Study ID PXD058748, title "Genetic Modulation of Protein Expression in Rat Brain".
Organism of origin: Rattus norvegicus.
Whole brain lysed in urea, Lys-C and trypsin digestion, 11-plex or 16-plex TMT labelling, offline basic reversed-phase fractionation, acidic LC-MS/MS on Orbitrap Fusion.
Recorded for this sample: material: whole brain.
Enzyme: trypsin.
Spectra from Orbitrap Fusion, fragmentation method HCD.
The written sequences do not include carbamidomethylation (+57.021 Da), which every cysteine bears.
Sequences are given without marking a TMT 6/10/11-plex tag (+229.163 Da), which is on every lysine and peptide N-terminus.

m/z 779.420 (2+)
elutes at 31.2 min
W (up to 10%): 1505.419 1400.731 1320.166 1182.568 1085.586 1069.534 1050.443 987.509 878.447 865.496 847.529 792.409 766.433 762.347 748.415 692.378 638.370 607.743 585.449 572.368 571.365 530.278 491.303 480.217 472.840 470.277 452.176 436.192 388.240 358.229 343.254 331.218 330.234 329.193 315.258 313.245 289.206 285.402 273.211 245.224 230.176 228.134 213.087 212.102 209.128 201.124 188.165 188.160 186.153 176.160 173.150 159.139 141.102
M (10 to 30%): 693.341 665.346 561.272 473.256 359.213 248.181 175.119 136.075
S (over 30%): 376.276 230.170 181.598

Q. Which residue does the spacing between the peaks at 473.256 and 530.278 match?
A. The difference is 57.022, which corresponds to glycine (G), residue mass 57.021.

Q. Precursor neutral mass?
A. Taking the proton mass 1.00728 off the m/z and then multiplying by 2 gives 1556.825 Da.

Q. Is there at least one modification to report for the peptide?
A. No, nothing to report.

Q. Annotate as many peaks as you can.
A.
376.276  y_1+
491.303  y_2+
638.370  y_3+
766.433  y_4+
865.496  y_5+
1085.586  y_7+
358.229  b_1+
473.256  b_2+
530.278  b_3+
693.341  b_4+
792.409  b_5+
1182.568  b_8+
748.415  y_4-H2O+
330.234  a_1+
665.346  a_4+
136.075  immonium Y
230.170  tag ion

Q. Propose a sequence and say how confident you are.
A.
  QDGYVQFDK 0.99

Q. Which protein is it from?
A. Kirre like nephrin family adhesion molecule 3 (Kirrel3, A0A8I5ZQV3), residues 762 to 770.

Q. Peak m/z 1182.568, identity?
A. The ion b_8+ gives the peak at m/z 1182.568; it corresponds to the first 8 residues (QDGYVQFD), charge 1+.

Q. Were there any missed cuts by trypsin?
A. There are none.

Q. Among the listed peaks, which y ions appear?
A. y1, y2, y3, y4, y5 and y7.